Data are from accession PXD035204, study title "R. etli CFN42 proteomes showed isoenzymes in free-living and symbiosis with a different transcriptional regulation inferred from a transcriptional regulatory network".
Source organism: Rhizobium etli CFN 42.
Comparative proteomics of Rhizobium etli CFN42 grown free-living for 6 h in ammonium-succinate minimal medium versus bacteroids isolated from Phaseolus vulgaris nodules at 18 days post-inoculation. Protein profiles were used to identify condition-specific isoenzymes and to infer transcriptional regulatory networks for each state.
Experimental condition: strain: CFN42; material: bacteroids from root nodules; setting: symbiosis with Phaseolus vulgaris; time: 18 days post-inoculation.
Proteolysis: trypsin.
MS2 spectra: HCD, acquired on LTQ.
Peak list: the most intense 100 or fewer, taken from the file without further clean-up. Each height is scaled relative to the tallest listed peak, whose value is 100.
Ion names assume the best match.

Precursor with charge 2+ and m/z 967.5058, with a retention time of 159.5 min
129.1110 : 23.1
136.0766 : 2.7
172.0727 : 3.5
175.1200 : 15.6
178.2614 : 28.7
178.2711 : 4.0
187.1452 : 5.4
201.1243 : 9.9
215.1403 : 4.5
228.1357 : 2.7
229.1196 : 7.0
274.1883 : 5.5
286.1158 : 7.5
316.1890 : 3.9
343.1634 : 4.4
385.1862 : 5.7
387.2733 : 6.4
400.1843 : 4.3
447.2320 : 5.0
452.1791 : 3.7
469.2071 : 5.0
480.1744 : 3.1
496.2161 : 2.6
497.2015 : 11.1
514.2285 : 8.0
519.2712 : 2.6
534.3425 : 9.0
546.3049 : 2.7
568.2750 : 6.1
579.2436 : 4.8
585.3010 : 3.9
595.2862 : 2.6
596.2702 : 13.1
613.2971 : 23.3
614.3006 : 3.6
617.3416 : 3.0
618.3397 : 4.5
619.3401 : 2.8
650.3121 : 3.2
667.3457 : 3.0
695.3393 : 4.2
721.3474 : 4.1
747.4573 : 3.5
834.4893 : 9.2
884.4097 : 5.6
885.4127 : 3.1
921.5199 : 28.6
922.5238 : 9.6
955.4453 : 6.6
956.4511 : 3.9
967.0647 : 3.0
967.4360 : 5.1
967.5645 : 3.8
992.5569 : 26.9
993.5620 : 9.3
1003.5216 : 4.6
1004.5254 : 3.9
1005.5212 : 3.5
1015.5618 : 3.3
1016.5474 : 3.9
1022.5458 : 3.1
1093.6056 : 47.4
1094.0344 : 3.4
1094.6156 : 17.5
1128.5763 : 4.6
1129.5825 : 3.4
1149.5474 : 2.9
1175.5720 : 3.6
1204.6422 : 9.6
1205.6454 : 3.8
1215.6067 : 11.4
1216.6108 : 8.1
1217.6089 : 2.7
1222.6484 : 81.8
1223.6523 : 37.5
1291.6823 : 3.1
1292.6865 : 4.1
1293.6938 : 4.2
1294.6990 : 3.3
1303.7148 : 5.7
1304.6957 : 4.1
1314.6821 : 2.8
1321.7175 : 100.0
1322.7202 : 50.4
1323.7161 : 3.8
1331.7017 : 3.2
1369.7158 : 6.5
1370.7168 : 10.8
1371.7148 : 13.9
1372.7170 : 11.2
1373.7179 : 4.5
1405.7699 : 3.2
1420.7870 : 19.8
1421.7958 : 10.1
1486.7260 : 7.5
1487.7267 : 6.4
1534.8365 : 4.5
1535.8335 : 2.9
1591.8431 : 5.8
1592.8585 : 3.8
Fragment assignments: 175.1200 (y1 +R), 274.1883 (y2 +V), 387.2733 (y3 +L), 534.3425 (y4 +F), 747.4573 (y6 +NV), 834.4893 (y7 +S), 921.5199 (y8 +S), 992.5569 (y9 +A), 1093.6056 (y10 +T), 1222.6484 (y11 +E), 1321.7175 (y12 +V), 1420.7870 (y13 +V), 1534.8365 (y14 +N), 1591.8431 (y15 +G), 229.1196 (b2 +DL), 343.1634 (b3 +N), 400.1843 (b4 +G), 514.2285 (b5 +N), 613.2971 (b6 +V), 1204.6422 (y11-H2O), 1303.7148 (y12-H2O), 1304.6957 (y12-NH3), 496.2161 (b5-H2O), 497.2015 (b5-NH3), 595.2862 (b6-H2O), 596.2702 (b6-NH3), 695.3393 (b7-NH3), 201.1243 (a2), 585.3010 (a6), 172.0727 (NG internal), 228.1357 (LN internal), 286.1158 (NGN internal), 385.1862 (NGNV internal), 614.3006 (b6 M+1), 922.5238 (y8 M+1), 993.5620 (y9 M+1), 1094.6156 (y10 M+1), 1205.6454 (y11-H2O M+1), 1223.6523 (y11 M+1), 1322.7202 (y12 M+1), 1323.7161 (y12 M+2), 1421.7958 (y13 M+1), 1535.8335 (y14 M+1), 1592.8585 (y15 M+1)
Interpretation: DLNGNVVETASSNVFLVR (99%)
Modifications: none
Formula: C83H136N24O29
Calculated monoisotopic mass: 1932.9905 Da
Error: +3.4 ppm
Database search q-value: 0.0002
Protein: Probable branched-chain-amino-acid aminotransferase (ilvE1, Q2KAZ1)
Location: 184-201